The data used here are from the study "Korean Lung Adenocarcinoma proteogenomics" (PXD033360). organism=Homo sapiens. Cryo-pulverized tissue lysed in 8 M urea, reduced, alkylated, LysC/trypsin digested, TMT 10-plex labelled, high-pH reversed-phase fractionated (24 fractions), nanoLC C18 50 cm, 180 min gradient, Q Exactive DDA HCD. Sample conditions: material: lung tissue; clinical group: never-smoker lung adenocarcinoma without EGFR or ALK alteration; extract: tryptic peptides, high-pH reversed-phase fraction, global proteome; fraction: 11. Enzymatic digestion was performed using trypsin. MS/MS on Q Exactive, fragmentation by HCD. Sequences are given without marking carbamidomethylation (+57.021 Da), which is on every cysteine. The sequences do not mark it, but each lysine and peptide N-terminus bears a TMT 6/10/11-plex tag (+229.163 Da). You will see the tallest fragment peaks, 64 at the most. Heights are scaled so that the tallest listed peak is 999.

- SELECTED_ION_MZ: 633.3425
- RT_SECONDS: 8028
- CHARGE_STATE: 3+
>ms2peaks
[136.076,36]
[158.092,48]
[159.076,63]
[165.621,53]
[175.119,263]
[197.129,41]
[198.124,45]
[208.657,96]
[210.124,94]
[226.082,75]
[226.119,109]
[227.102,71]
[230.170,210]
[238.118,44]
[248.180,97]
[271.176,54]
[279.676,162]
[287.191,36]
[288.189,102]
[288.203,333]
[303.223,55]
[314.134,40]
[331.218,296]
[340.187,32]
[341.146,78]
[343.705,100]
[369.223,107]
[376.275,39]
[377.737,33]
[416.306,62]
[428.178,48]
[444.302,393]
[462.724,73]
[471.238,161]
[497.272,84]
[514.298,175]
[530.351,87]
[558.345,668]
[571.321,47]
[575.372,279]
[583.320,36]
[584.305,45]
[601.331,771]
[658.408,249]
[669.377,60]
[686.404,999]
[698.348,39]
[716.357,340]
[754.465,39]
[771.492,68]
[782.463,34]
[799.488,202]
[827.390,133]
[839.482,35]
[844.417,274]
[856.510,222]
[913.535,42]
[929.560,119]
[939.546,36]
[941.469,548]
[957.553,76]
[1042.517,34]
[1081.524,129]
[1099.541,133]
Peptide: TLNQLGTPQDSPELR
Chance of being right: 0.99
Runners-up: none in contention
Error: -2.7 ppm; Bond coverage: 13 of 14; Species: Homo sapiens
Fragment annotation:
y1-NH3+: 158.092
internal-GT: 159.076
y1+: 175.119
internal-PQ-CO: 198.124
internal-PQ: 226.119
internal-PE: 227.102
cleaved tag: 230.170
y2-NH3+: 271.176
y2+: 288.203
a1+: 303.223
internal-SPE: 314.134
b1+: 331.218
internal-PEL: 340.187
internal-PQD: 341.146
a2+: 416.306
internal-PQDS: 428.178
b2+: 444.302
y8-NH3++: 462.724
y8++: 471.238
y4-NH3+: 497.272
y4+: 514.298
a3+: 530.351
b3+: 558.345
y5-H2O+: 583.320
y5-NH3+: 584.305
y5+: 601.331
a4+: 658.408
b4-NH3+: 669.377
b4+: 686.404
y6-H2O+: 698.348
y6+: 716.357
a5+: 771.492
b5-NH3+: 782.463
b5+: 799.488
y7-NH3+: 827.390
b6-NH3+: 839.482
y7+: 844.417
b6+: 856.510
a7+: 929.560
b7-H2O+: 939.546
y8+: 941.469
b7+: 957.553
y9+: 1042.517
y10-H2O+: 1081.524
y10+: 1099.541